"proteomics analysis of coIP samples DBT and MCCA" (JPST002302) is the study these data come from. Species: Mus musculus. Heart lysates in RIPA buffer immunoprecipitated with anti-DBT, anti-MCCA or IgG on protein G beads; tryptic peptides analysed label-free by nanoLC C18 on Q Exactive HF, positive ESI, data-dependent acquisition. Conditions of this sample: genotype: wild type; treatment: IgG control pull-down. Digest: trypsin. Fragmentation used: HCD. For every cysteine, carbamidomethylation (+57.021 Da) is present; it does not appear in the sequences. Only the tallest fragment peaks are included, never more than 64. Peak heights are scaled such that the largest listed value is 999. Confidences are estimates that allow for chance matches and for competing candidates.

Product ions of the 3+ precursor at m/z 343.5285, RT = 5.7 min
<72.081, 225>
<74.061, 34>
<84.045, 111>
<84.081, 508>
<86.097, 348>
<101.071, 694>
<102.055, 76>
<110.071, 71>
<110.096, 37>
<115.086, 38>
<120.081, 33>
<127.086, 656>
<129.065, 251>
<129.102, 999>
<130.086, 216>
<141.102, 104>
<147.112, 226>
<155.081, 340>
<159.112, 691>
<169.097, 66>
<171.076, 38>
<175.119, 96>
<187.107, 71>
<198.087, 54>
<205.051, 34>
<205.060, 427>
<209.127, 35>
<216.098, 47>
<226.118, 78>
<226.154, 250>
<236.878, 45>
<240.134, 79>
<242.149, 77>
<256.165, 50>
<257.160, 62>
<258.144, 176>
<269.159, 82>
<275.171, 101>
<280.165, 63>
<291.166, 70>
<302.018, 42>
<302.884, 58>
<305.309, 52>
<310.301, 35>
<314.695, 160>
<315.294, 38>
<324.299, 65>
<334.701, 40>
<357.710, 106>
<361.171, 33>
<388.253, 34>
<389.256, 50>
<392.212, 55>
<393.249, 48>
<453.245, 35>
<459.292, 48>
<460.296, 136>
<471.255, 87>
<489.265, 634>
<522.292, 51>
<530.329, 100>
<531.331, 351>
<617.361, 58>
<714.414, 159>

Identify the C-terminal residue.
It is lysine (K).

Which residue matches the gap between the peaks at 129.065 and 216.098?
The gap is 87.033, which matches serine (S), residue mass 87.032.

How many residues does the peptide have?
It has 11 residues.

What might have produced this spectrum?
GASVPKPTGSK
Certainty: firm

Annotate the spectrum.
mz,ion
147.112,y1
74.061,y1++
291.166,y3
392.212,y4
489.265,y5
617.361,y6
714.414,y7
357.710,y7++
129.065,b2
216.098,b3
129.102,y1-H2O
130.086,y1-NH3
471.255,y5-H2O
198.087,b3-H2O
101.071,a2
240.134,int. ASV-H2O
258.144,int. ASV
72.081,Imm-V
84.081,Imm-K-NH3
Apparently also in the isolation window: GPAAIQK/2 at m/z 342.70, with b2 155.081, b3 226.118, y2 275.171, y3 388.253, y4 459.292, y5 530.329